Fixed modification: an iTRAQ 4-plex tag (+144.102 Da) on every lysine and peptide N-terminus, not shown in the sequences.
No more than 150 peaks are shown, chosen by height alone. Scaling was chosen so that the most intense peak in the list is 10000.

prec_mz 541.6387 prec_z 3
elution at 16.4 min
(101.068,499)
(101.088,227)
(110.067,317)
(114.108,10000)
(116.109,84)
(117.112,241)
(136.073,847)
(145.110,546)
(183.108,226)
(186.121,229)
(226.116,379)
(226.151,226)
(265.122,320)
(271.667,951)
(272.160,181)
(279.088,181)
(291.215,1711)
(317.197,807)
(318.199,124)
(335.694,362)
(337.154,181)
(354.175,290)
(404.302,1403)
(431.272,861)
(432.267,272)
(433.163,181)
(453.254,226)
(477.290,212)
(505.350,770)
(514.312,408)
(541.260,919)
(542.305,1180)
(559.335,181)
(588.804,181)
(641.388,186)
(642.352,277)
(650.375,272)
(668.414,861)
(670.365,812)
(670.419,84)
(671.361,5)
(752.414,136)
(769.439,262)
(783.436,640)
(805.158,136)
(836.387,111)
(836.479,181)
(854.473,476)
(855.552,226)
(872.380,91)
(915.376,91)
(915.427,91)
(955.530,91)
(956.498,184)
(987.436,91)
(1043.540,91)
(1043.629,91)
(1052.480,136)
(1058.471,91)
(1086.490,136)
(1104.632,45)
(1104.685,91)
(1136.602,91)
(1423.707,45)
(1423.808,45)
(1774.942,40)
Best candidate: ATPQQVADYTLK
Estimated confidence: 0.99
Mods: only the fixed ones | Molecular formula: C67[13C]6H119N17[15N]2O22 | Precursor mass error: +1.5 ppm | Share of listed intensity explained: 64% | Bonds covered: 8 of 11 | Protein's organism: Corchorus olitorius | Observed mass: 1621.894 Da
Peak identities: 291.215 [y1]; 404.302 [y2]; 505.350 [y3]; 668.414 [y4]; 783.436 [y5]; 854.473 [y6]; 477.290 [y7++]; 317.197 [b2]; 670.365 [b5]; 769.439 [b6]; 836.479 [y6-H2O]; 752.414 [b6-NH3]; 226.116 [int. PQ]; 265.122 [int. YT]; 354.175 [int. PQQ]; 453.254 [int. PQQV]; 145.110 [intact tag]; 114.108 [reporter ion]; 116.109 [reporter ion]; 117.112 [reporter ion]; 318.199 [b2 M+1]; 671.361 [b5 M+1]

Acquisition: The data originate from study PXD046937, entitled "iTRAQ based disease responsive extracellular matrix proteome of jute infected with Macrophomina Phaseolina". The sample is from Corchorus olitorius. Sample conditions: run type: fraction series; material: seedling extracellular matrix; extract: CaCl2-extracted cell wall proteins; itraq mix: uninfected control (114), Macrophomina phaseolina infected 24 h (115), 48 h (116), 96 h (117); fraction: SCX fraction 7. The digesting enzyme was trypsin. Mass spectrometer: TripleTOF 6600.